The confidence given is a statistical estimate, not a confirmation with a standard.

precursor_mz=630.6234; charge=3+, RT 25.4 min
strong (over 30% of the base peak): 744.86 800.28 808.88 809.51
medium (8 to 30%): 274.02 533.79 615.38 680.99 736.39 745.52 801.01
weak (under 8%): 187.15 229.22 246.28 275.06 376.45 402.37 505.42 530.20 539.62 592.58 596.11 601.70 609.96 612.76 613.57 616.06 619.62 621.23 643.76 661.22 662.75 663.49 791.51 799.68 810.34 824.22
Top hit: SWQQMYGC[+57.0215]SVATDTKK [near certain, 99%]
Modified residues: carbamidomethylation on C8
Elemental formula: C80H124N22O27S2
Intensity explained: 54%
Cleavages seen: 7 of 15
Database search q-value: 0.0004
Organism: Anaerotignum neopropionicum
Neutral mass: 1888.848 Da
Residues the ladder does not order: G7-V10, A11-K16
Labelled peaks: b2 at 274.02, b3 at 402.37, b4 at 530.20, y10(2+) at 533.79, y14(3+) at 539.62, y15(3+) at 601.70, y11(2+) at 615.38, y6 at 663.49, y12(2+) at 680.99, y13(2+) at 744.86, y14(2+) at 808.88

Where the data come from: Organisms in this study: Acetobacterium wieringae and Anaerotignum neopropionicum DSM 3847. The study asks how a synthetic co-culture of the carboxydotrophic acetogen Acetobacterium wieringae strain JM and the propionigenic Anaerotignum neopropionicum converts carbon monoxide into propionate. Co-cultures grown on CO with acetate were sampled for proteomics at the acetogenic phase (day 4) and at later propionigenic phases (days 11 and 15); gel lanes were cut into slices and measured separately. Sample details: strain: Acetobacterium wieringae strain JM + Anaerotignum neopropionicum DSM 3847; material: cell pellet; treatment: carbon monoxide with 20 mM acetate; medium: basal medium with 1 mM formate, 0.1 g/L yeast extract, 20 mM acetate, CO/N2/CO2 (50:30:20) headspace; time: day 15; extract: SDS lysate, in-gel trypsin digest; fraction: gel slice 2. Digestion: trypsin. The instrument in this experiment was LTQ Orbitrap; ions were fragmented by CID. Fragment m/z values are accurate only to about 0.5.